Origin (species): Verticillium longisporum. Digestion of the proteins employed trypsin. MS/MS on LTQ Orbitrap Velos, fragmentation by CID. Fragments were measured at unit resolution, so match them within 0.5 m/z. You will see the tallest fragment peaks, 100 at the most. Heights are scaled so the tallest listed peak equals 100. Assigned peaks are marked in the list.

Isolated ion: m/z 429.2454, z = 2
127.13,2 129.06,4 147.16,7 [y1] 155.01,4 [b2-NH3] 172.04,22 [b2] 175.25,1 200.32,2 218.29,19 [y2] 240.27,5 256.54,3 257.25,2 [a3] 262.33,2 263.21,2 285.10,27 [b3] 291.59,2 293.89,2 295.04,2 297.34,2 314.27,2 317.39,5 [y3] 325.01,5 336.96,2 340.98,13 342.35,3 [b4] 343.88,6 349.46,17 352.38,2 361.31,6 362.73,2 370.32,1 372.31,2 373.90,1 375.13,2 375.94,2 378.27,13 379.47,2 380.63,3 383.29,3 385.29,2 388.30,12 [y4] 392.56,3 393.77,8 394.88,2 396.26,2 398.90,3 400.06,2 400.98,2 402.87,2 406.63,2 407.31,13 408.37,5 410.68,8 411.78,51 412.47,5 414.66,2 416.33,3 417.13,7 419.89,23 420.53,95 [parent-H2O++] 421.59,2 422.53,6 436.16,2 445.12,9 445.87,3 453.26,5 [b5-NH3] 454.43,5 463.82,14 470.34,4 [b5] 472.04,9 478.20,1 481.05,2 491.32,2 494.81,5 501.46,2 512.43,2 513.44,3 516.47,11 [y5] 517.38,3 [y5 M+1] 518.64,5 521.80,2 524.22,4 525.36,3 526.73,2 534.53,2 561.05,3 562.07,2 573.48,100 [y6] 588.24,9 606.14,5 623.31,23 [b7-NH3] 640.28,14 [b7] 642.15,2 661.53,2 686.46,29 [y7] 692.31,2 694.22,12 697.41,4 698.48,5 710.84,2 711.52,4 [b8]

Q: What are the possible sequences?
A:
#1 GNLGQAVAK: 99%

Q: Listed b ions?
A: b2, b3, b4, b5, b7 and b8.

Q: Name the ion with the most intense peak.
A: m/z 573.48, ion y6, the last 6 residues (GQAVAK), charge 1+.

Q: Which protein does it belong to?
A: chitinase (HYQ45_015700, A0A8I2Z826), residues 724 to 732; it is shared, with other genes numbering 3.